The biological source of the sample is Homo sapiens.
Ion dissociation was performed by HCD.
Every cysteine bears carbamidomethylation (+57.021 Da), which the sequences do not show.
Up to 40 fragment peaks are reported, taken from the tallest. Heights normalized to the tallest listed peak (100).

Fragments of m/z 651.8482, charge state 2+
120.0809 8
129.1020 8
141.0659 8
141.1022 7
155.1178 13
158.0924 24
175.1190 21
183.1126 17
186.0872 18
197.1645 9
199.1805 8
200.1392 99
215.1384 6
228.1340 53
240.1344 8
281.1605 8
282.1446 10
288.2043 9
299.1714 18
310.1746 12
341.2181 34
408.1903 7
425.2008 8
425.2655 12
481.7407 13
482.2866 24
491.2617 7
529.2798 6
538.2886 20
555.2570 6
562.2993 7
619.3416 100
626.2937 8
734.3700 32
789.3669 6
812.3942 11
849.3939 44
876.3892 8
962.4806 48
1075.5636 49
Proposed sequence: NILLDDHGHIR
Chance of being right: 99%
Modifications: none
Calculated mass: 1301.6840 Da
Species: Homo sapiens
Stretches of unproven order: N1-I2
Fragment matches: {"175.1190": "y1 +R", "288.2043": "y2 +I", "425.2655": "y3 +H", "482.2866": "y4 +G", "619.3416": "y5 +H", "310.1746": "y5^2", "734.3700": "y6 +D", "849.3939": "y7 +D", "425.2008": "y7^2", "962.4806": "y8 +L", "481.7407": "y8^2", "1075.5636": "y9 +L", "538.2886": "y9^2", "228.1340": "b2 +NI", "341.2181": "b3 +L", "158.0924": "y1-17", "529.2798": "y9-18^2", "200.1392": "a2"}